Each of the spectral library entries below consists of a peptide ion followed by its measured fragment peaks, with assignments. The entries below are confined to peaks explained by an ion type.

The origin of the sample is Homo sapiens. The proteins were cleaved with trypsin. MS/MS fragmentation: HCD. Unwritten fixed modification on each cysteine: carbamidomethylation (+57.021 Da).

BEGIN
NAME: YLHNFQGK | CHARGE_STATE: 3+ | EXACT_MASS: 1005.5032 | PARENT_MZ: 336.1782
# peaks
110.073 (24) "imm(H)"
120.082 (26) "imm(F)"
129.104 (23) "y1-18"
130.087 (4) "y1-17"
136.077 (100) "imm(Y)"
147.114 (7) "y1"
186.125 (3) "y2-18"
204.136 (12) "y2"
223.157 (5) "LH-28 internal"
234.125 (13) "NF-28 internal"
249.161 (5) "a2"
251.153 (22) "LH internal"
252.111 (4) "HN internal"
262.120 (4) "NF internal"
314.185 (6) "y3-18"
315.168 (16) "y3-17"
357.174 (11) "y6-17(2+)"
365.688 (31) "y6(2+)"
413.715 (4) "y7-17(2+)"
422.228 (6) "y7(2+)"
576.282 (4) "y5-17"
593.310 (19) "y5"
END
P(correct): 0.99

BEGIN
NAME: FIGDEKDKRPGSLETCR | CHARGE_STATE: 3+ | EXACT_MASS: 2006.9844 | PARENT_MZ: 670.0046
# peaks
175.119 (8) "y1"
233.165 (44) "a2"
261.159 (8) "b2"
433.211 (2) "b4"
436.198 (3) "y3"
538.271 (3) "y9(2+)"
545.289 (3) "b9(2+)"
564.279 (2) "y14(3+)"
564.612 (3) "y14(3+) iso1"
583.284 (34) "y15(3+)"
593.802 (1) "y10-17(2+)"
594.306 (1) "y10-17(2+) iso1"
602.316 (66) "y10(2+)"
620.978 (19) "y16(3+)"
659.830 (6) "y11(2+)"
663.998 (8) "p-18(3+)"
723.876 (9) "y12(2+)"
779.395 (3) "y13-18(2+)"
786.904 (2) "b14(2+)"
787.368 (4) "b7-18"
788.399 (15) "y13(2+)"
805.372 (15) "b7"
845.914 (5) "y14(2+)"
865.419 (5) "y15-18(2+)"
865.918 (9) "y15-18(2+) iso1"
874.424 (100) "y15(2+)"
919.430 (8) "y8"
930.964 (6) "y16(2+)"
END
P(correct): 0.99

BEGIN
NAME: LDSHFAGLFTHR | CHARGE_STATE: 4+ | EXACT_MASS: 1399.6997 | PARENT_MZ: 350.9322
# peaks
110.072 (29) "imm(H)"
120.081 (100) "imm(F)"
156.593 (4) "y2(2+)"
175.119 (24) "y1"
191.119 (5) "FA-28 internal"
197.103 (2) "SH-28 internal"
201.124 (2) "a2"
207.117 (7) "y3(2+)"
219.113 (2) "FA internal"
225.099 (5) "SH internal"
239.114 (3) "TH internal"
257.140 (3) "HF-28 internal"
276.135 (3) "FAG internal"
280.651 (10) "y4(2+)"
285.136 (4) "HF internal"
295.152 (4) "y2-17"
312.178 (21) "y2"
322.115 (6) "DSH-18 internal"
340.126 (15) "DSH internal"
365.705 (3) "y6(2+)"
372.167 (3) "SHF internal"
396.199 (3) "y3-17"
401.224 (1) "y7(2+)"
413.195 (3) "HFAG internal"
413.226 (49) "y3"
487.195 (6) "DSHF internal"
542.285 (7) "y4-18"
560.295 (32) "y4"
700.343 (5) "a7"
728.338 (9) "b7"
730.401 (7) "y6"
801.441 (2) "y7"
END
P(correct): 0.99

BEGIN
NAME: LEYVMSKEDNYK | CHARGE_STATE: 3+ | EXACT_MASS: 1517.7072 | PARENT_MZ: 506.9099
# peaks
129.102 (24) "y1-18"
130.086 (7) "y1-17"
136.076 (56) "imm(Y)"
147.113 (14) "y1"
215.139 (100) "a2"
235.144 (72) "YV-28 internal"
243.133 (50) "b2"
263.139 (39) "YV internal"
265.118 (22) "EY-28 internal"
275.101 (3) "EY-18 internal"
293.113 (23) "EY internal"
310.175 (8) "y2"
347.172 (2) "MSK internal"
374.173 (10) "EYV-18 internal"
392.180 (10) "EYV internal"
394.178 (3) "YVM internal"
398.693 (2) "y6(2+)"
406.196 (3) "b3"
424.218 (14) "y3"
442.211 (19) "y7(2+)"
498.725 (2) "y8-18(2+)"
539.240 (9) "y4"
548.255 (3) "b9(2+)"
557.267 (34) "y9(2+)"
629.796 (2) "y10-18(2+)"
638.796 (77) "y10(2+)"
650.280 (5) "y5-18"
668.287 (23) "y5"
694.313 (31) "y11-18(2+)"
703.319 (40) "y11(2+)"
796.382 (13) "y6"
865.396 (6) "y7-18"
866.386 (7) "y7-17"
883.415 (57) "y7"
996.444 (7) "y8-18"
997.426 (10) "y8-17"
1014.456 (80) "y8"
1113.530 (13) "y9"
END
P(correct): 0.99

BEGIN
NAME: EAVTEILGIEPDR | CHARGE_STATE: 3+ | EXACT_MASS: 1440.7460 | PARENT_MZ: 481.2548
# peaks
102.055 (19) "a1"
112.086 (4) "imm(R-17)"
143.118 (31) "AV-28 internal"
171.112 (15) "AV internal"
173.092 (4) "a2"
173.128 (5) "VT-28 internal"
175.118 (66) "y1"
183.076 (5) "b2-18"
183.111 (5) "VT-18 internal"
194.102 (9) "y3(2+)"
201.086 (5) "b2"
201.123 (16) "VT internal"
213.085 (12) "PD internal"
215.139 (15) "EI-28 internal"
225.123 (4) "EI-18 internal"
231.096 (18) "TE internal"
243.134 (16) "EI internal"
273.118 (3) "y2-17"
290.144 (10) "y2"
300.154 (4) "b3"
344.179 (4) "TEI internal"
370.169 (13) "y3-17"
383.193 (16) "b4-18"
387.197 (79) "y3"
401.203 (5) "b4"
498.228 (15) "y4-18"
512.234 (22) "b5-18"
516.239 (43) "y4"
530.244 (16) "b5"
625.315 (10) "b6-18"
629.325 (19) "y5"
643.326 (8) "b6"
686.344 (100) "y6"
799.428 (21) "y7"
END
P(correct): 0.99

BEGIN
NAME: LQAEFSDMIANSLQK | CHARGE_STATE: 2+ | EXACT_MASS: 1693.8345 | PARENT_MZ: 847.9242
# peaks
101.071 (6) "imm(Q)"
102.055 (9) "imm(E)"
104.053 (9) "imm(M)"
120.081 (29) "imm(F)"
129.102 (11) "y1-18"
147.112 (11) "y1"
200.102 (4) "QA internal"
201.086 (12) "AE internal"
201.123 (11) "SL internal"
214.156 (4) "a2"
225.123 (25) "b2-17"
242.149 (100) "b2"
257.159 (5) "y2-18"
258.144 (13) "y2-17"
275.170 (12) "y2"
313.186 (35) "b3"
388.254 (10) "y3"
442.228 (9) "b4"
475.287 (12) "y4"
660.366 (33) "y6"
773.448 (11) "y7"
782.371 (5) "y14-18(2+)"
1106.549 (33) "y10"
1253.613 (25) "y11"
1453.703 (30) "y13"
END
P(correct): 0.99